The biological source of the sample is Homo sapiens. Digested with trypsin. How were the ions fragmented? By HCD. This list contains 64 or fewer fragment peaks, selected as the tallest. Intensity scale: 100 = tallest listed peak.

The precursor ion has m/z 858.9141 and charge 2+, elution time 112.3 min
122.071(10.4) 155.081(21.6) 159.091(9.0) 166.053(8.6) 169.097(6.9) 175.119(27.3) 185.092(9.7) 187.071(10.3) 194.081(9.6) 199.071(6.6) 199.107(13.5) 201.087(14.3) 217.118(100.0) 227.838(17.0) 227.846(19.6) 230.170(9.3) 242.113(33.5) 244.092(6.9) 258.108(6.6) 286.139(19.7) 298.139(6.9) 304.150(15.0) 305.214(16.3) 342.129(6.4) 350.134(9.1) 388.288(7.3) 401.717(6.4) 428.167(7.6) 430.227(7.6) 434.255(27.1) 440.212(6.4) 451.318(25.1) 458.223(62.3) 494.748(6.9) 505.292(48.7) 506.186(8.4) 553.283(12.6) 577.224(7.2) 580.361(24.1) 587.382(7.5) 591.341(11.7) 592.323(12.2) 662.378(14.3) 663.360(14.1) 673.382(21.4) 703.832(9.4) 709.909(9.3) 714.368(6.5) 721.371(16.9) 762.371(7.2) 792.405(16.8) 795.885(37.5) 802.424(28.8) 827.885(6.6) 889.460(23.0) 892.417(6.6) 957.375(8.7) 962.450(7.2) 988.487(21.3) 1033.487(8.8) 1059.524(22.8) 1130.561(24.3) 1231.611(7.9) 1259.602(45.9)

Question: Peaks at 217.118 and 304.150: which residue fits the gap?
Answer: Subtraction gives 87.032, which matches the residue mass of serine (S) (87.032).

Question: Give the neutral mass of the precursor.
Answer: In daltons, 1715.814, from (m/z − 1.00728) × 2.

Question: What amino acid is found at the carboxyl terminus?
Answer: Threonine [T].

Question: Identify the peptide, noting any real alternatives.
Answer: (tmtpro)-EAPAEGEAAEPGSPT (99%)

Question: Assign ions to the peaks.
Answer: y2 at 217.118, y5 at 458.223, b2 at 505.292, b10 at 1259.602, int PGS at 242.113, b5 at 802.424, b1 at 434.255, b9 at 1130.561, b8 at 1059.524, int PG at 155.081, b4 at 673.382, b7 at 988.487, y3-H2O at 286.139, whole tag at 305.214, y3 at 304.150, int AE at 201.087, y2-H2O at 199.107, int EG at 187.071, int SP at 185.092, a10 at 1231.611, int AP at 169.097, int PAE at 298.139, int AEG at 258.108, y5-H2O at 440.212

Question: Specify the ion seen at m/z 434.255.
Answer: At m/z 434.255 the ion is b1, which denotes the first residue (E), charge 1+.